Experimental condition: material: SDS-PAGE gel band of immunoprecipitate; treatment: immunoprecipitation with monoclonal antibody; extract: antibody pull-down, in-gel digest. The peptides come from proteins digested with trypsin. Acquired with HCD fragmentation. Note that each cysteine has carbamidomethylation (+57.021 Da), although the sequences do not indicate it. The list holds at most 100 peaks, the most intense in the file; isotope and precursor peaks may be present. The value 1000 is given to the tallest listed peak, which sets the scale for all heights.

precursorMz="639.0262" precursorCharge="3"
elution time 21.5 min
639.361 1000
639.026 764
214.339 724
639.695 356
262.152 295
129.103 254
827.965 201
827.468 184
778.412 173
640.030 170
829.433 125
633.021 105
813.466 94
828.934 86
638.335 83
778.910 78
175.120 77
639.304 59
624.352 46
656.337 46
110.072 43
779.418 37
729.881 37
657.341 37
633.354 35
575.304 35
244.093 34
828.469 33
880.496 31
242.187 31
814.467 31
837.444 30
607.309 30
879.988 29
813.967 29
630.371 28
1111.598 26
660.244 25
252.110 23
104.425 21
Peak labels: 175.120 -> y1 | 262.152 -> y2 | 656.337 -> y6 | 837.444 -> y15^2 | 242.187 -> b2 | 630.371 -> b11^2 | 827.468 -> b15^2 | 729.881 -> y13-NH3^2 | 778.412 -> y14-NH3^2 | 828.934 -> y15-NH3^2 | 633.021 -> parent-H2O^3 | 639.026 -> parent^3 | 633.354 -> parent-H2O^3 13C | 639.361 -> parent^3 13C | 639.695 -> parent^3 13C2 | 640.030 -> parent^3 13C3 | 657.341 -> y6 13C | 778.910 -> y14-NH3^2 13C | 779.418 -> y14-NH3^2 13C2 | 827.965 -> b15^2 13C | 828.469 -> b15^2 13C2 | 829.433 -> y15-NH3^2 13C
Possible identities:
1. LKTPPRPQGQRPAPESR | 90%
Calculated monoisotopic mass: 1914.0548 Da
Precursor mass error: +1.0 ppm
From protein: E3 ubiquitin-protein ligase RNF5 (RNF5, Q99942)
Species: Homo sapiens
Neutral mass: 1914.057 Da